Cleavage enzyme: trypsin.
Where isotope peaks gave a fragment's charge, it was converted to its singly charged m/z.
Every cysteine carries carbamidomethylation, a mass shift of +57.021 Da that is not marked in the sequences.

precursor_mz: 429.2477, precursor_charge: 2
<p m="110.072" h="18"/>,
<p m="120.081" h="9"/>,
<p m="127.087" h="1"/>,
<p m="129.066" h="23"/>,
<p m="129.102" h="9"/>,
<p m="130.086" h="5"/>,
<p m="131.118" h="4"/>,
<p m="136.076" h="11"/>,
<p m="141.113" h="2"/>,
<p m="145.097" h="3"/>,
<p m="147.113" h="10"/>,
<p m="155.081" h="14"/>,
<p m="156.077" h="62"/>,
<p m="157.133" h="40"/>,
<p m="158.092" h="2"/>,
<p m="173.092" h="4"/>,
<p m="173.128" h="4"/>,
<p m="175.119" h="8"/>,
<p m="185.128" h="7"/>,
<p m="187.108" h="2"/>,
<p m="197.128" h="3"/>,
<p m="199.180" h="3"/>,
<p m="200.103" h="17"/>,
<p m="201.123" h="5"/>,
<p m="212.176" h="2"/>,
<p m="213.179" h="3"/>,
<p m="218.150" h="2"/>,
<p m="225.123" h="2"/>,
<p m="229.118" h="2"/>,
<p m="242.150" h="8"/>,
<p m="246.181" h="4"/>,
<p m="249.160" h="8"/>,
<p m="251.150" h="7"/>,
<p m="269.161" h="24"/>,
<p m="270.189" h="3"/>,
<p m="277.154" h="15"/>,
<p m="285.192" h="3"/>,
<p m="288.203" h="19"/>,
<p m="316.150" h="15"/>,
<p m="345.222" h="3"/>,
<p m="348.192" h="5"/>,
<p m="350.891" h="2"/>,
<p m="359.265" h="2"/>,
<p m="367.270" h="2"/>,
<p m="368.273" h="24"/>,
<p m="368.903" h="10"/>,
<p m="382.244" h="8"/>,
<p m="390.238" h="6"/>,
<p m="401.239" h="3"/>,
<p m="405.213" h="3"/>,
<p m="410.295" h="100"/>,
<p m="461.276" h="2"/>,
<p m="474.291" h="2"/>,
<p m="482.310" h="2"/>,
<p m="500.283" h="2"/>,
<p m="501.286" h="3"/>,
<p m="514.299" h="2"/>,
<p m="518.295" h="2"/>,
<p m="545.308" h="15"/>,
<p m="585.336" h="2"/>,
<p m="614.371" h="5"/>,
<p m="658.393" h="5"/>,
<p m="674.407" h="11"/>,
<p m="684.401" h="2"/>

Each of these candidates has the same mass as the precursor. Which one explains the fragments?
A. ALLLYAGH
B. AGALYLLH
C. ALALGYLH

B, that is, AGALYLLH. b and y ion matches: 2 for A, 7 for B and 3 for C.

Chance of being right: 99%
Assigned peaks: 110.072 imm H, 129.066 b2, 136.076 imm Y, 156.077 y1, 200.103 b3, 242.150 internal GAL, 251.150 y2-H2O, 269.161 y2, 348.192 internal ALY, 382.244 y3, 390.238 internal LYL, 405.213 internal GALY, 461.276 internal ALYL, 545.308 y4, 658.393 y5, 684.401 b7-H2O